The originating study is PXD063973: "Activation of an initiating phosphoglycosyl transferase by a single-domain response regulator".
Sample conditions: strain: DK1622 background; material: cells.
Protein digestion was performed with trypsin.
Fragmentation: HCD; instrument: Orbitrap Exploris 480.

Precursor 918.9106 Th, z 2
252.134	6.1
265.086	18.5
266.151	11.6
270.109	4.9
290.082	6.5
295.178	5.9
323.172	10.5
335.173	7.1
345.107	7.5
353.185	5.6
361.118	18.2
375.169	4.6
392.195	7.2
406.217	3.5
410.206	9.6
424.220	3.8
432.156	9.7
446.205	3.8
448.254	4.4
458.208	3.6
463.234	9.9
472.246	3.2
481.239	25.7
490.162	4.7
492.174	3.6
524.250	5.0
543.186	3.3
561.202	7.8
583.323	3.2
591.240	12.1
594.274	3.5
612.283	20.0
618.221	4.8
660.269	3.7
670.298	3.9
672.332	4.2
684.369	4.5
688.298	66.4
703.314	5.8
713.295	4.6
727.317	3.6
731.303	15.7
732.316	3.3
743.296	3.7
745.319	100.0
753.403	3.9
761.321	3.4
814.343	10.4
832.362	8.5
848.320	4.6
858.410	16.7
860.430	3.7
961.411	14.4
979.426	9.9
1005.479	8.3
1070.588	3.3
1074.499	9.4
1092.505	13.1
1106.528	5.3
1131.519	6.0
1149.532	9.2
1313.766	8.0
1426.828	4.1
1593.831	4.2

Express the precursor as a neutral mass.
1835.807 Da, from (m/z − 1.00728) × 2.

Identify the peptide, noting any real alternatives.
AC(+57.02)EAEGLTFIGPPASAMD
Conf.: 99%

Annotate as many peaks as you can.
y8 at 745.319 | y7 at 688.298 | y2 at 265.086 | b3 at 361.118 | y9 at 858.410 | b7 at 731.303 | b9-H2O at 961.411 | b10 at 1092.505 | y6 at 591.240 | internal-PPA at 266.151 | internal-GPPA at 323.172 | b8-H2O at 814.343 | b9 at 979.426 | b4 at 432.156 | b10-H2O at 1074.499 | b11 at 1149.532 | b8 at 832.362 | y10 at 1005.479 | b5 at 561.202 | internal-C(+57.02)E at 290.082 | internal-GPP at 252.134 | b11-H2O at 1131.519 | a7 at 703.314 | internal-PPAS at 353.185 | y11 at 1106.528 | b6 at 618.221 | internal-C(+57.02)EAE at 490.162 | b7-H2O at 713.295 | y7-H2O at 670.298 | internal-PPASA at 424.220 | internal-PASAM at 458.208 | y8-H2O at 727.317 | b5-H2O at 543.186

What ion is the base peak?
At m/z 745.319 the ion is y8, which denotes the last 8 residues (GPPASAMD), charge 1+.